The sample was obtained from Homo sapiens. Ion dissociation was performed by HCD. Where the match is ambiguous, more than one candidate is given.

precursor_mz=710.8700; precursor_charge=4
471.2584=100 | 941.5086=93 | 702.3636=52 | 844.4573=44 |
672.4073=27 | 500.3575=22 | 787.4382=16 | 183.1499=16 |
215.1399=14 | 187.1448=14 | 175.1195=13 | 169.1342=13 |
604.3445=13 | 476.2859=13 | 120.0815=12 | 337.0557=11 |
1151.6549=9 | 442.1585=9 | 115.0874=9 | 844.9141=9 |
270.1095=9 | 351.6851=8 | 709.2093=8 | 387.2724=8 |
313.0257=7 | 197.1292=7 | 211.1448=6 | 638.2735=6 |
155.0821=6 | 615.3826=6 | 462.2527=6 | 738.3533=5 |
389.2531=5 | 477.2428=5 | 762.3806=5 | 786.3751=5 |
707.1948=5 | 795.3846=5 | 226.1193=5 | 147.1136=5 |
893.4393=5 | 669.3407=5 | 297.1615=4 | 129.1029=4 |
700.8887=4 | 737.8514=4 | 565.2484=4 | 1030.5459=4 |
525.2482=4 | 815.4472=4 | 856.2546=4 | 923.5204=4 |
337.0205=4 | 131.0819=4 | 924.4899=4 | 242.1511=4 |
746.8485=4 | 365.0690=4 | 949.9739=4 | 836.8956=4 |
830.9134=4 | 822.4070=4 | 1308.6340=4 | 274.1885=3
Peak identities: 175.1195 -> y1 +R, 274.1885 -> y2 +V, 387.2724 -> y3 +L, 500.3575 -> y4 +L, 615.3826 -> y5 +D, 672.4073 -> y6 +G, 787.4382 -> y7 +D, 844.4573 -> y8 +G, 941.5086 -> y9 +P, 471.2584 -> y9^2, 1151.6549 -> y11 +PL, 746.8485 -> b12^2, 795.3846 -> b13^2 +P, 844.9141 -> b14^2 +V, 893.4393 -> b15^2 +P, 949.9739 -> b16^2 +L, 924.4899 -> y9-NH3, 462.2527 -> y9-H2O^2, 737.8514 -> b12-H2O^2, 786.3751 -> b13-H2O^2, 155.0821 -> internal-PG, 169.1342 -> internal-PV-CO, 183.1499 -> internal-PL-CO, 187.1448 -> internal-TL-CO, 197.1292 -> internal-PV, 211.1448 -> internal-PL, 215.1399 -> internal-TL, 270.1095 -> internal-PGD, 442.1585 -> internal-PGDGD, 120.0815 -> immonium F, 738.3533 -> b12-H2O^2 isotope
Suggested sequence: (carb)-NFREAVTLSRDC(cam)PVPLPGDGDLLVR selected as M+1
Certainty: highly likely
Modified residues: carbamylation on the N-terminus and carbamidomethylation on C12
Monoisotopic mass: 2838.4447 Da
Share of listed intensity explained: 69%
Organism: Homo sapiens
Order not shown by the fragments: N1-C12